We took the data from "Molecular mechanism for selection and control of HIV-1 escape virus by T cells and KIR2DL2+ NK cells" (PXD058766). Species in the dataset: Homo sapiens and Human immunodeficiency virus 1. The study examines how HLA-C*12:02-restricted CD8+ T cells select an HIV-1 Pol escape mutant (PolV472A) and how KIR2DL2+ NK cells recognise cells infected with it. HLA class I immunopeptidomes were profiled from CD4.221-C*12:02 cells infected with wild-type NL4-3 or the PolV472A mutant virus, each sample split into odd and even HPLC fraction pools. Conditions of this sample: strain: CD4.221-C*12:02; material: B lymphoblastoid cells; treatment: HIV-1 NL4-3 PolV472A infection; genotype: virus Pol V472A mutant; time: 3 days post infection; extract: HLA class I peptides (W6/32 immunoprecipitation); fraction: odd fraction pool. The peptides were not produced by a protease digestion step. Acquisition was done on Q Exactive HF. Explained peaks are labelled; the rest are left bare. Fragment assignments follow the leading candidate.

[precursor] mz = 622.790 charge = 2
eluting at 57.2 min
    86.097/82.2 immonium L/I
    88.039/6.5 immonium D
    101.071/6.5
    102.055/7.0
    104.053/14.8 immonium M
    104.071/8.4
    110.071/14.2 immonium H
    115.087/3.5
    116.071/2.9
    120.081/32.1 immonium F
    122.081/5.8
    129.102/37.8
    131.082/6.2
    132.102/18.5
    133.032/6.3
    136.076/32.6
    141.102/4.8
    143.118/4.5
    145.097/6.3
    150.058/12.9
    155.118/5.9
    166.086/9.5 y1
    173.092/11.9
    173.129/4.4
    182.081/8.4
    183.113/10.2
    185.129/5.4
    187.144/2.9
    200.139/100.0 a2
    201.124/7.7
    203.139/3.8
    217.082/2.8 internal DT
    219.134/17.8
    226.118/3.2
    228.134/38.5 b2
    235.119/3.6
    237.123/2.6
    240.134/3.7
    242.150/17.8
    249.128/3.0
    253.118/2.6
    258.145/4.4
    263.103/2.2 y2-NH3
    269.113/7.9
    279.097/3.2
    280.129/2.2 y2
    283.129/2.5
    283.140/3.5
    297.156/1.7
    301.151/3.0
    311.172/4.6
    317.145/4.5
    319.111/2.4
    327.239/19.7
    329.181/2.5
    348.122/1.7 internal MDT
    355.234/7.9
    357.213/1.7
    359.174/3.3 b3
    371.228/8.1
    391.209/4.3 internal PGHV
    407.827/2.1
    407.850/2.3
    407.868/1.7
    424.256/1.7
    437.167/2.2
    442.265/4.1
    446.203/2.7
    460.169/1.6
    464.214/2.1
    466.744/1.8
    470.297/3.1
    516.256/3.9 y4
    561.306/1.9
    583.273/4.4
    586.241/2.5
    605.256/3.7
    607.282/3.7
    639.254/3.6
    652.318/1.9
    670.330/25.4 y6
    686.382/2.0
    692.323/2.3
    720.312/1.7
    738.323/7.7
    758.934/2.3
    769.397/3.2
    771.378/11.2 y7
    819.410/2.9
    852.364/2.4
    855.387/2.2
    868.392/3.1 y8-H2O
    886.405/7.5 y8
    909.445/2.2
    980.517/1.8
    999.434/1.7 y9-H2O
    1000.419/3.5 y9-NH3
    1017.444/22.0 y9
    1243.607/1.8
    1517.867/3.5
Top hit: NIMDTPGHVNF
Match probability: 0.99
Modifications: none | Calculated monoisotopic mass: 1243.5656 Da | Matched intensity: 47% | Bond coverage: 7 of 10 | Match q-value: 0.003 | Source protein: 116 kDa U5 small nuclear ribonucleoprotein component (EFTUD2, Q15029) | Observed mass: 1243.565 Da | Order taken from the database: N1-I2, P6-G7, H8-V9